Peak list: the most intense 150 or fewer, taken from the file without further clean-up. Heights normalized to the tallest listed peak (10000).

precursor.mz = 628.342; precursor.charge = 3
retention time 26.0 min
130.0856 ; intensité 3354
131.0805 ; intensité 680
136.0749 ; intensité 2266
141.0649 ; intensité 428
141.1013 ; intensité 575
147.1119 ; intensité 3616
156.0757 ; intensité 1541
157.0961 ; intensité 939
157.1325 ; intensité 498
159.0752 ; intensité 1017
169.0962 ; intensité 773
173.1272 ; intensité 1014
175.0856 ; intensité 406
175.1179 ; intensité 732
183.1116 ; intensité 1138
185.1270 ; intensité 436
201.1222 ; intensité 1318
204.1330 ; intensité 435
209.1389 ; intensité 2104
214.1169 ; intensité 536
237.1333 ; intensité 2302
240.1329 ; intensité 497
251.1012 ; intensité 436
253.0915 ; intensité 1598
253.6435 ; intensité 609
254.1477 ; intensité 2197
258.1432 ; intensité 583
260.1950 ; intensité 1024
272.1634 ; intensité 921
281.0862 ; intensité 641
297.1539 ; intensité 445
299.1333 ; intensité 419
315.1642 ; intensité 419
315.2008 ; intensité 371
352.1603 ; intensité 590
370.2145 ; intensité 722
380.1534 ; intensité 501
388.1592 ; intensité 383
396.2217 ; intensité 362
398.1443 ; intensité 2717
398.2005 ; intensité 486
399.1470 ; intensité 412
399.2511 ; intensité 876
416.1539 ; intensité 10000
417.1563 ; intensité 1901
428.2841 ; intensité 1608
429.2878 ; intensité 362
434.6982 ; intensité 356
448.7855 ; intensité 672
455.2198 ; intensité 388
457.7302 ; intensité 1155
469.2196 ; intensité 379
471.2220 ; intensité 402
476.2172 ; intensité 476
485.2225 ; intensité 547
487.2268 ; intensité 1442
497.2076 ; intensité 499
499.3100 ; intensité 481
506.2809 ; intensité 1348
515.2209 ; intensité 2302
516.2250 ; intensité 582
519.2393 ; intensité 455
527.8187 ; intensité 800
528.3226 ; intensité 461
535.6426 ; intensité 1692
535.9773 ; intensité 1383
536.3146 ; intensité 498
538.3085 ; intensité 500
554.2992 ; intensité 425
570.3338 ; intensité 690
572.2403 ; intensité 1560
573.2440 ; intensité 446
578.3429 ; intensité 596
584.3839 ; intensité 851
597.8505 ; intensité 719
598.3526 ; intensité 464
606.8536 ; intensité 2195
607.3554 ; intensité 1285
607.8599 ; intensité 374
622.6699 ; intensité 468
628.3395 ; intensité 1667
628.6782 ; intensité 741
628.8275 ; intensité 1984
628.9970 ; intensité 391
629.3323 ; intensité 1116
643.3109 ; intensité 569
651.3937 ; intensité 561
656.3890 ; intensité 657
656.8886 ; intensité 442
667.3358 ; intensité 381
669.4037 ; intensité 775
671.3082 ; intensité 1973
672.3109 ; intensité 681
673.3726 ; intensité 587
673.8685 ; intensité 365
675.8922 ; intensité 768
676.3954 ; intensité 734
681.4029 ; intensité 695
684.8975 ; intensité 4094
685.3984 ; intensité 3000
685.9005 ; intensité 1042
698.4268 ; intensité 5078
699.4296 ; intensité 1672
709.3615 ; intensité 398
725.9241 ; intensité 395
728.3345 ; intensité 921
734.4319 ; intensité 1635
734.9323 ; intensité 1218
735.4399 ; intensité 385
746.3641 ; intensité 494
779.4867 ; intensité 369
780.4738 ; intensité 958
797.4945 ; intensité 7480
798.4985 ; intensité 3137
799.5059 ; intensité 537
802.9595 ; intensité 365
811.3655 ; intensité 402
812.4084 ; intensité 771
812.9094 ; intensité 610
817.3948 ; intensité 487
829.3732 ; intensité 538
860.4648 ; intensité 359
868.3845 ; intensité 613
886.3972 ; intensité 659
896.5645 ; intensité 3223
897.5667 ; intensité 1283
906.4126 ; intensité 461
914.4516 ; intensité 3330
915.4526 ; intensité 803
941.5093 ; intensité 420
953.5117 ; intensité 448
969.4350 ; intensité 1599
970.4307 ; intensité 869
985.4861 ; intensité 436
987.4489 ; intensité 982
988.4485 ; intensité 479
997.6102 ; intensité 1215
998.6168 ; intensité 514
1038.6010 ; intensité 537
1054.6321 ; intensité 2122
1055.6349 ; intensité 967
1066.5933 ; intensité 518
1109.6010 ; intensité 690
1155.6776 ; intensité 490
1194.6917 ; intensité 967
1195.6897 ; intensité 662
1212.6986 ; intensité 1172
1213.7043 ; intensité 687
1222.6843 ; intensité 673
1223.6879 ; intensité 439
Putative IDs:
  YDHVGVGTGTVVNRPAIK - 99%
Backbone bonds with an ion: 15 of 17
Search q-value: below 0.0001
Protein's organism: Phaeodactylum tricornutum
Identified fragments:
mz,ion
147.1119,y1+
260.1950,y2+
428.2841,y4+
584.3839,y5+
698.4268,y6+
797.4945,y7+
399.2511,y7++
896.5645,y8+
448.7855,y8++
997.6102,y9+
499.3100,y9++
1054.6321,y10+
527.8187,y10++
1155.6776,y11+
578.3429,y11++
1212.6986,y12+
606.8536,y12++
656.3890,y13++
684.8975,y14++
734.4319,y15++
802.9595,y16++
535.6426,y16+++
416.1539,b3+
515.2209,b4+
572.2403,b5+
671.3082,b6+
728.3345,b7+
829.3732,b8+
886.3972,b9+
987.4489,b10+
812.4084,b16++
130.0856,y1-NH3+
681.4029,y6-NH3+
780.4738,y7-NH3+
1194.6917,y12-H2O+
597.8505,y12-H2O++
675.8922,y14-H2O++
725.9241,y15-NH3++
398.1443,b3-H2O+
497.2076,b4-H2O+
811.3655,b8-H2O+
868.3845,b9-H2O+
434.6982,b9-H2O++
969.4350,b10-H2O+
485.2225,b10-H2O++
251.1012,a2+
388.1592,a3+
487.2268,a4+
622.6699,p-NH3+++
628.3395,p+++
131.0805,GT-CO internal
141.0649,GT-H2O internal
141.1013,PA-CO internal
157.0961,VG internal
157.1325,AI-CO internal
159.0752,GT internal
169.0962,PA internal
173.1272,TV-CO internal
183.1116,TV-H2O internal
185.1270,AI internal
201.1222,TV internal
209.1389,HV-CO internal
214.1169,VN internal
237.1333,HV internal
240.1329,VGT-H2O internal
253.0915,DH internal
258.1432,VGT internal
315.1642,GVGT internal
352.1603,DHV internal
370.2145,VNR internal
136.0749,Imm-Y
399.1470,b3-H2O+ iso1
417.1563,b3+ iso1
429.2878,y4+ iso1
516.2250,b4+ iso1
528.3226,y10++ iso1
535.9773,y16+++ iso1
536.3146,y16+++ iso2
573.2440,b5+ iso1
598.3526,y12-H2O++ iso1
607.3554,y12++ iso1
607.8599,y12++ iso2
628.6782,p+++ iso1
656.8886,y13++ iso1
672.3109,b6+ iso1
676.3954,y14-H2O++ iso1
685.3984,y14++ iso1
685.9005,y14++ iso2
699.4296,y6+ iso1
734.9323,y15++ iso1
735.4399,y15++ iso2
798.4985,y7+ iso1
799.5059,y7+ iso2
812.9094,b16++ iso1
897.5667,y8+ iso1
970.4307,b10-H2O+ iso1
988.4485,b10+ iso1
998.6168,y9+ iso1
1055.6349,y10+ iso1
1195.6897,y12-H2O+ iso1
1213.7043,y12+ iso1

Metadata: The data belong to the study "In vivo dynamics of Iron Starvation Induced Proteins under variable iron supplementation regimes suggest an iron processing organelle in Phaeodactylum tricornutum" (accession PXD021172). The sample was prepared from Phaeodactylum tricornutum. Sample details: material: cells. Enzyme: trypsin. Recorded on Q Exactive Plus.